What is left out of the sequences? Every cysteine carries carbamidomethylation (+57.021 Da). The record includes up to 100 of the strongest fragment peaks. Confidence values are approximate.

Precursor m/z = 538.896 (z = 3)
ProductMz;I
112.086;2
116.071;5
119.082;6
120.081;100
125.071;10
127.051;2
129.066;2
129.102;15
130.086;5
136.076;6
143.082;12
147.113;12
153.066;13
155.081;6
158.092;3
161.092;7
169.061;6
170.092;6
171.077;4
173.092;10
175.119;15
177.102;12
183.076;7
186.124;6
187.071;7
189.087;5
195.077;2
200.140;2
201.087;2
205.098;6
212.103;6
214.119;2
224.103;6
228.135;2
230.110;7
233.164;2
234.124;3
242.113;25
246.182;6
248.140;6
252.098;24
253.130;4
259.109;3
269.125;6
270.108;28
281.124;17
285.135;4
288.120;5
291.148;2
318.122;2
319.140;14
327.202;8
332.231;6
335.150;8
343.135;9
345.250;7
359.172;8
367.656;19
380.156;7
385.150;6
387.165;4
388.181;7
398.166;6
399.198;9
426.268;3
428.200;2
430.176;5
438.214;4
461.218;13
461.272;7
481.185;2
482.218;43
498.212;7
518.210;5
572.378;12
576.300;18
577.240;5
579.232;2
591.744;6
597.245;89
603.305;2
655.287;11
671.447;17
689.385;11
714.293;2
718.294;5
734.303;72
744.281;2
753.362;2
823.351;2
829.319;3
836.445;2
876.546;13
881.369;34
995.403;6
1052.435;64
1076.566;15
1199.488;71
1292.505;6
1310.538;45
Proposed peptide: (+42.01)-GSTQFGNFHDFCR
Posterior probability: 0.99
Alternative assignments: none found
Theoretical neutral mass: 1613.6681 Da
Explained intensity: 60%
Cleavages seen: 11 of 12
Source protein: Chitin synthase export chaperone (SMACR_12753, A0A8S8ZLH1)
Organism: Sordaria macrospora
Precursor neutral mass: 1613.666 Da
Residues whose order the peaks leave open: G1-S2
Fragment ions:
ion	m/z
y1	175.119
y2	335.150
y3	482.218
y4	597.245
y5(2+)	367.656
y7	995.403
y7(2+)	498.212
y8	1052.435
y9	1199.488
b2	187.071
b3	288.120
b7	734.303
b8	881.369
y1-NH3	158.092
y2-NH3	318.122
y4-H2O	579.232
y8-NH3(2+)	518.210
y9-NH3(2+)	591.744
y10-NH3	1310.538
y10-H2O(2+)	655.287
b2-H2O	169.061
b3-H2O	270.108
b4-H2O	398.166
internal ST-CO	161.092
internal ST-H2O	171.077
internal FG-CO	177.102
internal ST	189.087
internal FG	205.098
internal FH	285.135
internal FGN	319.140
imm(R-NH3)	112.086
imm(F)	120.081

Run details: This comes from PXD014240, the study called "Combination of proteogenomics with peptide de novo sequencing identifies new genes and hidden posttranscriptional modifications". Sampled organism(s): Sordaria macrospora. The sample: strain: R19027 (wild type); genotype: wild type; genome: PRJNA391581; material: mycelium; time: 7 days; medium: BMM liquid medium; method: trypsin digestion, pH 8. Peptides were produced with trypsin as the protease.